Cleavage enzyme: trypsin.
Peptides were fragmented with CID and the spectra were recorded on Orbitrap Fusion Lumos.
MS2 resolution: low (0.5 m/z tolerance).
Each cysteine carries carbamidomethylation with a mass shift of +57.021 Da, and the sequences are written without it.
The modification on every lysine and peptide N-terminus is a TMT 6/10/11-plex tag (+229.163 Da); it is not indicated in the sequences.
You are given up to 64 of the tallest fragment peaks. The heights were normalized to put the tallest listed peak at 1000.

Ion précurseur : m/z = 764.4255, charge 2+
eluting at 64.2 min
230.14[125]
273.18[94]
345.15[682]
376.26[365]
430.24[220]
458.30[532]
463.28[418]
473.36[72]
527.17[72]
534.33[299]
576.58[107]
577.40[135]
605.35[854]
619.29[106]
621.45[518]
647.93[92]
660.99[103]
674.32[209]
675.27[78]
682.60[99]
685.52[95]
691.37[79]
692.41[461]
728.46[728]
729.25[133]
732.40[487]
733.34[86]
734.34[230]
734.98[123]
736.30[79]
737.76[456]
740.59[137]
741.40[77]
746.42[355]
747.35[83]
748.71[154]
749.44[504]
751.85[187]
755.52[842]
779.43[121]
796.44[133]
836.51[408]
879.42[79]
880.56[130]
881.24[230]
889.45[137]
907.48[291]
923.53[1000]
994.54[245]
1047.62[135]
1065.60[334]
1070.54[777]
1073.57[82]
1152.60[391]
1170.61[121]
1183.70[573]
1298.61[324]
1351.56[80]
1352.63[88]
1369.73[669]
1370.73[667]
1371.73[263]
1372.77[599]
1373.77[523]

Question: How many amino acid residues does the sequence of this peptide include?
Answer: Number of residues: 10.

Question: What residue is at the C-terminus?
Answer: K = lysine.

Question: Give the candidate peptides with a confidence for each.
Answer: DLFSSQSASK (confidence 0.99)

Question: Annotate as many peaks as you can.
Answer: 345.15 = b1 | 376.26 = y1 | 430.24 = a2 | 458.30 = b2 | 463.28 = y2 | 534.33 = y3 | 577.40 = a3 | 605.35 = b3 | 621.45 = y4 | 674.32 = b4-H2O | 675.27 = b4-H2O isotope | 692.41 = b4 | 749.44 = y5 | 755.52 = p-H2O^2 | 779.43 = b5 | 836.51 = y6 | 879.42 = a6 | 889.45 = b6-H2O | 907.48 = b6 | 923.53 = y7 | 994.54 = b7 | 1047.62 = b8-H2O | 1065.60 = b8 | 1070.54 = y8 | 1152.60 = b9 | 1183.70 = y9

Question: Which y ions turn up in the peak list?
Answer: y1, y2, y3, y4, y5, y6, y7, y8 and y9.

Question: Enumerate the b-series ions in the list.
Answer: b1, b2, b3, b4, b5, b6, b7, b8 and b9.

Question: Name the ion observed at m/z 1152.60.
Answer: The m/z 1152.60 peak is b9, meaning the first 9 residues (DLFSSQSAS), charge 1+.

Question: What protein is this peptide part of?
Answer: WASH complex subunit 2A (WASHC2A, Q641Q2), residues 546 to 555.